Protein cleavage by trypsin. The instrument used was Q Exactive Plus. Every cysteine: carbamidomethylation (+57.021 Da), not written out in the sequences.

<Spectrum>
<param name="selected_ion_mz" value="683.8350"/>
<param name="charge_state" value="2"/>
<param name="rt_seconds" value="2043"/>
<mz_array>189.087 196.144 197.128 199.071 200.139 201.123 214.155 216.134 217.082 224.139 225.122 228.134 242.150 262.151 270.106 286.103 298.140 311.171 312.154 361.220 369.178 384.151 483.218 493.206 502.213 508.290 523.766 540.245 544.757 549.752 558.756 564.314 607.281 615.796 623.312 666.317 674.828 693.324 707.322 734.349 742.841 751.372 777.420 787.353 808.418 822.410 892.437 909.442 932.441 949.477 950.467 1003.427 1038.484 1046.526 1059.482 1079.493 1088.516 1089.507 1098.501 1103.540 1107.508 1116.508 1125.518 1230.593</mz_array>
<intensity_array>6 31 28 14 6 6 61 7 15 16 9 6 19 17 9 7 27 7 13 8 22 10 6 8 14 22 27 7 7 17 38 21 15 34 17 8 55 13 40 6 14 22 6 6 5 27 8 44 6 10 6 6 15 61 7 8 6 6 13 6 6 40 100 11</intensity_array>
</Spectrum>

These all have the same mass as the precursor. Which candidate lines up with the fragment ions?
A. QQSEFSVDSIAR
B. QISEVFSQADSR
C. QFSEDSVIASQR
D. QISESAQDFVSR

Selected: D, QISESAQDFVSR. Matched ions (b and y): 0 for A, 5 for B, 0 for C and 10 for D.

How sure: 99%
Ions assigned: 1125.52 (y10+) | 214.16 (a2+) | 674.83 (prec-H2O++) | 909.44 (y8+) | 822.41 (y7+) | 508.29 (y4+) | 751.37 (y6+) | 242.15 (b2+) | 623.31 (y5+) | 262.15 (y2+) | 224.14 (b2-H2O+) | 1038.48 (y9+) | 217.08 (internal SE) | 199.07 (internal SE-H2O) | 312.15 (b3-NH3+) | 225.12 (b2-NH3+) | 361.22 (y3+) | 311.17 (b3-H2O+) | 201.12 (internal IS) | 189.09 (internal SE-CO) | 1107.51 (y10-H2O+) | 734.35 (y6-NH3+)